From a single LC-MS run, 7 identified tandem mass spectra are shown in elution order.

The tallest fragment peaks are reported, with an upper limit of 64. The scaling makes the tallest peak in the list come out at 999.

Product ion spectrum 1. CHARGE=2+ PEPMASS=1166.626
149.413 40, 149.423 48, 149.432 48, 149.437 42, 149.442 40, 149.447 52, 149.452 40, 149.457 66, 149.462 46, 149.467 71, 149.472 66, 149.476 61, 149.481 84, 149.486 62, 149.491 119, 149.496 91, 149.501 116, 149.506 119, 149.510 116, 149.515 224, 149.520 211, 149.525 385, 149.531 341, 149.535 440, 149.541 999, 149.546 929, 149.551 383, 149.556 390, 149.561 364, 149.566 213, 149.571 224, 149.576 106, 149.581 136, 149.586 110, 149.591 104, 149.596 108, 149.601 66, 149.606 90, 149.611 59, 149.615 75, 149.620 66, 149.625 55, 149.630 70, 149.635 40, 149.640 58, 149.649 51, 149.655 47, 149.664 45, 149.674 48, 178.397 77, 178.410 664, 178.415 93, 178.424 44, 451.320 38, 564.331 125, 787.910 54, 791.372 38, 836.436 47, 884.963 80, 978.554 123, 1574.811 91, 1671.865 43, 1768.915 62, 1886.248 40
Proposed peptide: [+304.2071]-GTTPPPPSWEPNSQTK[+304.2071]
Match confidence: highly likely
Ions assigned:
  564.33 b3
  978.55 y6
  1574.81 y11
  884.96 y13++
  1768.92 y13
  787.91 y11++
  836.44 y12++
  1671.87 y12
  451.32 y1

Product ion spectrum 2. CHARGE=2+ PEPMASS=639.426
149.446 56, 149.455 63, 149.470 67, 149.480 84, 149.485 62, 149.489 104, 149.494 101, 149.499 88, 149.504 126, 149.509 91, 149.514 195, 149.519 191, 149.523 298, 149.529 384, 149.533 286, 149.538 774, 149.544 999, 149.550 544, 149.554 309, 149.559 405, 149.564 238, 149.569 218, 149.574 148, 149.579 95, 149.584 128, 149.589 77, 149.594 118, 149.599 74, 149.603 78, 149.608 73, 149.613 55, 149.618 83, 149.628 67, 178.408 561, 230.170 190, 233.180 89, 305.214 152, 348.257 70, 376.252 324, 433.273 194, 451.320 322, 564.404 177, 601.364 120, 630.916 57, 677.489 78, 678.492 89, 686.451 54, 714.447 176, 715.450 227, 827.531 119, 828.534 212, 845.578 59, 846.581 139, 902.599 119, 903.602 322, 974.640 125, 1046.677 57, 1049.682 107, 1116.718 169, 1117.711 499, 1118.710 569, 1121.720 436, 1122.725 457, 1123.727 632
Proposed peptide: [+304.2071]-AGPALLK[+304.2071]
Match confidence: highly likely
Ions assigned:
  376.25 b1
  451.32 y1
  433.27 b2
  564.40 y2
  714.45 b5
  305.21 tag ion
  601.36 b4
  902.60 y6
  827.53 b6
  677.49 y3
  348.26 a1
  845.58 y5
  630.92 precursor-NH3++
  686.45 a5

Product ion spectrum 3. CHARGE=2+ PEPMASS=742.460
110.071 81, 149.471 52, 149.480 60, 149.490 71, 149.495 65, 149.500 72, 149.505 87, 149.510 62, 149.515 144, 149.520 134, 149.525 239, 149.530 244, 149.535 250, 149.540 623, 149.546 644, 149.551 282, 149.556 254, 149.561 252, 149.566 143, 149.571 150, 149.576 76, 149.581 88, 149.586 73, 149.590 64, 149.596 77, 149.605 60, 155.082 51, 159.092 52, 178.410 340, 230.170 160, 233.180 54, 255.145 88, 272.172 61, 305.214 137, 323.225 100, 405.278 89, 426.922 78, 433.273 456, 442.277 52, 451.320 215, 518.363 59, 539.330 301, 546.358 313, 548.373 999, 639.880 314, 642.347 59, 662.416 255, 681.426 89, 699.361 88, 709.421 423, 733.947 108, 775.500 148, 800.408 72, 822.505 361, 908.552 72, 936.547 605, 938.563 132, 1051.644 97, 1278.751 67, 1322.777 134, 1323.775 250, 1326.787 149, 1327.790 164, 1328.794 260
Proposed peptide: [+304.2071]-QLYLNPK[+304.2071]
Match confidence: almost certain
Ions assigned:
  548.37 y2
  936.55 b5
  433.27 b1
  709.42 b3
  822.51 b4
  546.36 b2
  662.42 y3
  451.32 y1
  775.50 y4
  305.21 tag ion
  938.56 y5
  733.95 precursor-NH3++
  1051.64 y6
  405.28 a1
  681.43 a3
  908.55 a5
  518.36 a2

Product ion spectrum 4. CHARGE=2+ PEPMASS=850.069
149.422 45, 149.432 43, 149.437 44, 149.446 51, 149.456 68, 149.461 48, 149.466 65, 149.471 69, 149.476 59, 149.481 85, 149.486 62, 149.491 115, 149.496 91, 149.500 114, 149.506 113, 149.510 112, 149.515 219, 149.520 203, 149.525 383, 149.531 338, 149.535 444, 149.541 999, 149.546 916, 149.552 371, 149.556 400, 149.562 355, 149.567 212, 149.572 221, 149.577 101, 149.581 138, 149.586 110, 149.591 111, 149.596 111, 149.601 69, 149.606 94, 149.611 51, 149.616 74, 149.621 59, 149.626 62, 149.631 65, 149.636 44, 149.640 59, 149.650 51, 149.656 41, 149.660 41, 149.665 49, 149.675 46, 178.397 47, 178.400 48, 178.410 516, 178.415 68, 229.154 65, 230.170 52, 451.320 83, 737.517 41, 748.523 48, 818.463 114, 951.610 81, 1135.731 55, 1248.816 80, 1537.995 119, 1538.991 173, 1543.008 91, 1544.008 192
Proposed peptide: [+304.2071]-K[+304.2071]VDALLK[+304.2071]
Match confidence: highly likely
Ions assigned:
  451.32 y1
  951.61 b3
  1248.82 b6
  1135.73 b5
  748.52 y4
  737.52 b1

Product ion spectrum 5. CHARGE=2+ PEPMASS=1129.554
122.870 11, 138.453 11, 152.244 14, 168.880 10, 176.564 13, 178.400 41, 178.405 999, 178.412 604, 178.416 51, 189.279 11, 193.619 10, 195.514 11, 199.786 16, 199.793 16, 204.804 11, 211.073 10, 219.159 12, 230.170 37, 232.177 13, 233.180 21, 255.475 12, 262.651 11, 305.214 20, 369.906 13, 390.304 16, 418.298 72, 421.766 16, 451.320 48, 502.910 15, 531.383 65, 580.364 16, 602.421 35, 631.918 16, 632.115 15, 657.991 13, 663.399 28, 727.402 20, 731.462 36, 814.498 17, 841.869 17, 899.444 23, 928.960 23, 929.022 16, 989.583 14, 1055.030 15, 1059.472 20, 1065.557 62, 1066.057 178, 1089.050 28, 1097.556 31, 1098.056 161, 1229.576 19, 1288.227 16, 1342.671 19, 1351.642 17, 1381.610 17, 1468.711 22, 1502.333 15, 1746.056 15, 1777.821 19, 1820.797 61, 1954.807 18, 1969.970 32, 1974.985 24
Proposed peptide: [+304.2071]-LLAEM[+15.9949]SSFC[+57.0215]GDM[+15.9949]EK[+304.2071]
Match confidence: highly likely
Ions assigned:
  418.30 b1
  531.38 b2
  451.32 y1
  731.46 b4
  602.42 b3
  1097.56 precursor-CH4SO++
  663.40 y3-CH4SO
  899.44 y5
  727.40 y3
  305.21 tag ion
  1059.47 y6
  1229.58 y8-CH4SO
  814.50 b5-CH4SO
  390.30 a1
  580.36 y2

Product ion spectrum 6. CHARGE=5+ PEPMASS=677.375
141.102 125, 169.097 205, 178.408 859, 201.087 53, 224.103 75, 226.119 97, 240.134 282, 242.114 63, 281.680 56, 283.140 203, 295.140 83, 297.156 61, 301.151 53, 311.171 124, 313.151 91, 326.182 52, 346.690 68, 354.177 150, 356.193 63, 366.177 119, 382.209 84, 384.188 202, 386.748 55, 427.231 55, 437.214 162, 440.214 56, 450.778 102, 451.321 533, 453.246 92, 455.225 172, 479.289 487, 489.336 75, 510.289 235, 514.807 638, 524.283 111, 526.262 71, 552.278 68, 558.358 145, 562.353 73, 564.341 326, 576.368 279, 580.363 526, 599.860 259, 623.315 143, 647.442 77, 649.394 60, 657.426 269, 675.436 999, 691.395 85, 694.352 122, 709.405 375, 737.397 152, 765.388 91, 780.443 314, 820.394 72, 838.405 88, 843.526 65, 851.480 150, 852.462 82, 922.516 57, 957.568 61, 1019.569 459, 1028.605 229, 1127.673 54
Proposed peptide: [+304.2071]-LASVPAGGAVAVSAAPGSAAPAAGSAPAAAEEK[+304.2071]
Match confidence: highly likely
Ions assigned:
  675.44 b4
  451.32 y1
  580.36 y2
  1019.57 y7
  709.41 y3
  780.44 y4
  240.13 internal AAP
  576.37 b3
  657.43 b4-H2O
  510.29 y7++
  1028.61 b9
  169.10 internal PA
  283.14 internal PAGG
  384.19 internal PGSAA
  455.23 internal PAAGSA
  737.40 y13++
  851.48 y5
  354.18 internal PAGGA
  558.36 b3-H2O
  141.10 internal PA-CO
  311.17 internal AAPA
  226.12 internal PAG
  453.25 y6-NH3++
  313.15 internal APGS
  691.40 y3-H2O
  382.21 y4-NH3++
  647.44 a4
  489.34 b2
  224.10 internal PGS-H2O
  562.35 y2-H2O
  346.69 y3-NH3++
  843.53 b6
  242.11 internal PGS
  297.16 internal AAPG
  957.57 b8
  922.52 y6
  281.68 y2-H2O++
  440.21 internal PAAAE
  1127.67 b10
  201.09 internal AE

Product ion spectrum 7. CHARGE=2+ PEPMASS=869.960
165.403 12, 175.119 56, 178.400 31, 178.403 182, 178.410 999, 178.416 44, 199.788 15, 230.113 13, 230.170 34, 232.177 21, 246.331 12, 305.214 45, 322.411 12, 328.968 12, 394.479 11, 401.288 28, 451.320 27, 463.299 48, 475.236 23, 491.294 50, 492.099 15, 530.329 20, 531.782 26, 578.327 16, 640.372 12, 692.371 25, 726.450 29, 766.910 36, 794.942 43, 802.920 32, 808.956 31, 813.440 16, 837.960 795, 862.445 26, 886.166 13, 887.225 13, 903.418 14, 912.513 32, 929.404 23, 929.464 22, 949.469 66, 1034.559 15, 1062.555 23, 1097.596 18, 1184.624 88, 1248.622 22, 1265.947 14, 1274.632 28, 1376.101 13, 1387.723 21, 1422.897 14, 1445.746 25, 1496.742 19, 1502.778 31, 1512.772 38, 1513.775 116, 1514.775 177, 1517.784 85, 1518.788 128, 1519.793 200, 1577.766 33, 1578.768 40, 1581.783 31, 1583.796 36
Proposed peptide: [+304.2071]-WSNAGELM[+15.9949]ELIR
Match confidence: highly likely
Ions assigned:
  837.96 precursor-CH4SO++
  1184.62 y11-CH4SO
  949.47 b6
  175.12 y1
  491.29 b1
  463.30 a1
  305.21 tag ion
  912.51 y8-CH4SO
  726.45 y6-CH4SO
  401.29 y3
  1274.63 b9-CH4SO
  692.37 b3
  1062.56 b7
  1248.62 y11
  1387.72 b10-CH4SO
  530.33 y4
  1097.60 y10-CH4SO
  578.33 b2
  1034.56 a7

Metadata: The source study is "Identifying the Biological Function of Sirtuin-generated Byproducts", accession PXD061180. The sample is from Homo sapiens. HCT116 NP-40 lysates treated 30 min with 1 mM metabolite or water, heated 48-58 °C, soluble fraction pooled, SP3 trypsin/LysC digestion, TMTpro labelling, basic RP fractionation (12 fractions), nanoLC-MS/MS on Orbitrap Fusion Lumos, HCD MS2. Conditions of this sample: strain: HCT116; material: cell lysate; extract: soluble fraction after 48-58 °C heat gradient; multiplexed treatments: water control, O-acetyl-ADP-ribose, ADP-ribose, nicotinamide, NAD, AMP (1 mM each). Proteins were digested with trypsin. The mass spectrometer used was Orbitrap Fusion Lumos, with HCD as the fragmentation method.